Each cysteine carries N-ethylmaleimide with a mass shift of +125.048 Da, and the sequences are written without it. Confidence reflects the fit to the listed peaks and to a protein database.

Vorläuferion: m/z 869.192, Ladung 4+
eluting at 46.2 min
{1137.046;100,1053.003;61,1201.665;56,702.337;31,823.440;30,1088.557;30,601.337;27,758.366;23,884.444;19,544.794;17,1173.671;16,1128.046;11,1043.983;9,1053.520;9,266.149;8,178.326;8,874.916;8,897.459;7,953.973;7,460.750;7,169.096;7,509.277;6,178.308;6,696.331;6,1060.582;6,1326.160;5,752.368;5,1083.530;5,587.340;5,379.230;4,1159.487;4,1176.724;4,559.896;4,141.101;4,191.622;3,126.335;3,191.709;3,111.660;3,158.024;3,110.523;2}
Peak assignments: y9 (897.459), y17²⁺ (874.916), y21²⁺ (1053.003), y21³⁺ (702.337), y23²⁺ (1137.046), y23³⁺ (758.366), y27²⁺ (1326.160), y27³⁺ (884.444), b9 (823.440), b10²⁺ (460.750), b11²⁺ (509.277), b12²⁺ (544.794), b13 (1201.665), b13²⁺ (601.337), y23-H2O²⁺ (1128.046), a13 (1173.671), internal AP-CO (141.101), internal AP (169.096), internal APP (266.149), internal PPAI (379.230)
Proposed sequence: VARPPGSSAPPAIPAPTGTPTHSQDSVSSTTSSLSK
Estimated confidence: 60%
Observed mass: 3472.739 Da

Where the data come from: Species listed for the study: Yarrowia lipolytica and Rhodotorula toruloides. Conditions of this sample: strain: IFO0880; material: cells; method: label-free data-dependent acquisition, Orbitrap Fusion Lumos. The digestion used trypsin. Fragmentation mode: HCD.